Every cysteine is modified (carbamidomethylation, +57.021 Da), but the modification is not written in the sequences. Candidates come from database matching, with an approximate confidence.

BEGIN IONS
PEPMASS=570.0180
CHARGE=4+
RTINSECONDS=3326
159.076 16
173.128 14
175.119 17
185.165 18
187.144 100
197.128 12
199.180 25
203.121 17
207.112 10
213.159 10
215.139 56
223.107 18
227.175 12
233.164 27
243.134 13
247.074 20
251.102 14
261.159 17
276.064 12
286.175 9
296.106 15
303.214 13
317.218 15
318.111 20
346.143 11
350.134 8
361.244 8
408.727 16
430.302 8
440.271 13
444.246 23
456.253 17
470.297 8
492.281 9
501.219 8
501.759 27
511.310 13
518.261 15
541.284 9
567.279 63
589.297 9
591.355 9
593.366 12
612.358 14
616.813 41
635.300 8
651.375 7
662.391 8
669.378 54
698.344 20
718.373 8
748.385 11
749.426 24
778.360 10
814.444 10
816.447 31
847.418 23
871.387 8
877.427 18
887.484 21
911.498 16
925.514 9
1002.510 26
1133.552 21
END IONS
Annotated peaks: 159.076: internal AS; 187.144: a2; 197.128: b2-H2O; 215.139: b2; 223.107: internal SY-CO; 247.074: internal MD; 251.102: internal SY; 276.064: internal DC; 286.175: b3; 303.214: y2; 318.111: internal MDA; 346.143: internal VMD; 350.134: internal YAD; 408.727: y7++; 440.271: y3; 444.246: y8++; 501.759: y9++; 511.310: y4; 518.261: b5-H2O; 567.279: y10++; 589.297: b6-H2O; 612.358: y5; 616.813: y11++; 651.375: y6-H2O; 669.378: y6; 698.344: y12++; 778.360: y13++; 816.447: y7; 871.387: y15++; 887.484: y8; 1002.510: y9; 1133.552: y10
Sequence: TLASYADCYVMDAFGTAHRK (confidence 99%)
Modified residues: only the fixed ones
Formula: C99H149N27O31S2
Precursor mass error: +3.3 ppm
Matched intensity: 63%
Backbone bonds with an ion: 15 of 19
Measured neutral mass: 2276.043 Da
Stretches of unproven order: T1-L2, S4-Y5, A6-D7, R19-K20

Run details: The digesting enzyme was trypsin. Acquisition was done on Q Exactive HF.